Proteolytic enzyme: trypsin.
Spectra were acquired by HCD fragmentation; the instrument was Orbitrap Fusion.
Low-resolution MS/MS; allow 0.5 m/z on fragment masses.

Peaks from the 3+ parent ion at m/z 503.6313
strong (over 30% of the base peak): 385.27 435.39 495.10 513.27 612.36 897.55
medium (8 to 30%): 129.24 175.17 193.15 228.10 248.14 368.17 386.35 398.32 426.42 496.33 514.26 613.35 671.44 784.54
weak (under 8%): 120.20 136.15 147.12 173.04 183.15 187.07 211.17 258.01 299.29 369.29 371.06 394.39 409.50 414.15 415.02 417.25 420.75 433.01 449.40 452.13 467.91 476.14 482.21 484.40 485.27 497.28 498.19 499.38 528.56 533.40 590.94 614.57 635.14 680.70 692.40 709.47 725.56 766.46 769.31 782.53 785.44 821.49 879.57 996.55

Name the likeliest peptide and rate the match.
LKELGADGLVQPLR
ID confidence: 0.99

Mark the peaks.
  385.27 y3
  513.27 y4 or y10++
  612.36 y5 or b6
  897.55 y8 or b9
  784.54 b8
  175.17 y1
  386.35 y3 M+1
  368.17 y3-NH3
  193.15 y3++
  996.55 b10
  484.40 b4
  725.56 y6
  782.53 y7
  785.44 b8 M+1
  766.46 b8-H2O

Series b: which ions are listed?
b4, b8 and b10.